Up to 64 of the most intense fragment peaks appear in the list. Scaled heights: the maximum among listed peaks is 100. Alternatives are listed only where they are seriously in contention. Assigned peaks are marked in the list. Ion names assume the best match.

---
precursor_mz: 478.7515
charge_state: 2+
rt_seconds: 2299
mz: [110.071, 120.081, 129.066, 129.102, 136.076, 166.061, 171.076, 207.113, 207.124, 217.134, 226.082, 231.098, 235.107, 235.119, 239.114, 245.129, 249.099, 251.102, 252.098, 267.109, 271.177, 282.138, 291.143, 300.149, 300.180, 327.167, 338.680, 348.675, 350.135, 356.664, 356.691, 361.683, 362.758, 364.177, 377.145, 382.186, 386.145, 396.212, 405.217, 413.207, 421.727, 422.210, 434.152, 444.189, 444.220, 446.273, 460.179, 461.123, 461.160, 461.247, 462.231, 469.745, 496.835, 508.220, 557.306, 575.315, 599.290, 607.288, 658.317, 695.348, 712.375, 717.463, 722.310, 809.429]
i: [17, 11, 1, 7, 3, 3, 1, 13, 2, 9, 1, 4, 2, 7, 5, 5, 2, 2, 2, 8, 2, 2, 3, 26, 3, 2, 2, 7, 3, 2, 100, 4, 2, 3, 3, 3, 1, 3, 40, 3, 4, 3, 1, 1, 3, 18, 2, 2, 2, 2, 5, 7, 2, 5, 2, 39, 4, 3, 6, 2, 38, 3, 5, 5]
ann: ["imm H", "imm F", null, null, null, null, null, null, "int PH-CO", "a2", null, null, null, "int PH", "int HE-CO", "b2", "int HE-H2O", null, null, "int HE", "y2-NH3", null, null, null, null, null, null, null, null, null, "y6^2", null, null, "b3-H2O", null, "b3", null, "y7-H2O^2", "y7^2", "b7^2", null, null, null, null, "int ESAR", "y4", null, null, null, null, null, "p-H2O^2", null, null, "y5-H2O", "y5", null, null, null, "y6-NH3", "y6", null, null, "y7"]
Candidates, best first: {"FPHESARL": "99%"}
Mods: none; Chemical formula: C43H65N13O12; Bond coverage: 5 of 7; Taxon: Homo sapiens; Observed mass: 955.488 Da; Order taken from the database: S5-R7

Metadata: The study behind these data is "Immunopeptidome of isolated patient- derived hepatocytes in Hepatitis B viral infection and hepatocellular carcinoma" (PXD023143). Organism of origin: Homo sapiens. Conditions of this sample: extract: HLA-I bound peptides (immunoprecipitation). These peptides were analyzed without prior protease digestion. Precursors were fragmented using HCD; instrument: Orbitrap Fusion Lumos.